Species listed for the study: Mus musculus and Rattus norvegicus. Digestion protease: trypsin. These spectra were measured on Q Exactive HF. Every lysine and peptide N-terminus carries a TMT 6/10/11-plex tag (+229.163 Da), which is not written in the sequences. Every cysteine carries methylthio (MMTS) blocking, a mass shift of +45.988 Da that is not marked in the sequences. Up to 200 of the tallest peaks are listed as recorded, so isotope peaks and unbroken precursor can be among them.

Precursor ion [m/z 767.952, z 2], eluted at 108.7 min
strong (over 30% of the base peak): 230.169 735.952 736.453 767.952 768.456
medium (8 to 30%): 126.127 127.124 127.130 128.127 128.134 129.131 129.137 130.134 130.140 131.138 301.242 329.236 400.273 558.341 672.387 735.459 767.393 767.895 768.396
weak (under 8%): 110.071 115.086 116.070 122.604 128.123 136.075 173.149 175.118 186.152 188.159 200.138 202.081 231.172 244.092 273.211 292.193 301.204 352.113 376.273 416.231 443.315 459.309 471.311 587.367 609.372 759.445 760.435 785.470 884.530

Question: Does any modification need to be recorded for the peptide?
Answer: Reportable modification: yes; oxidation on M9.

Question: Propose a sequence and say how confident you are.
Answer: VAASNIVQM(ox)K
Conf.: 0.99
Other contenders: nothing close

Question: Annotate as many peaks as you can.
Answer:
- 126.13: reporter ion
- 127.12: reporter ion
- 127.13: reporter ion
- 128.12: reporter ion
- 128.13: reporter ion
- 128.13: reporter ion
- 129.13: reporter ion
- 129.14: reporter ion
- 130.13: reporter ion
- 130.14: reporter ion
- 131.14: reporter ion
- 230.17: tag ion
- 231.17: tag ion 13C
- 301.24: a1
- 329.24: b1
- 376.27: y1
- 400.27: b2
- 443.32: a3
- 459.31: y2-CH4SO
- 471.31: b3
- 558.34: b4
- 587.37: y3-CH4SO
- 672.39: b5
- 735.95: prec-CH4SO++
- 736.45: prec-CH4SO++ 13C
- 759.45: prec-NH3++
- 767.95: prec++
- 768.46: prec++ 13C
- 785.47: b6
- 884.53: b7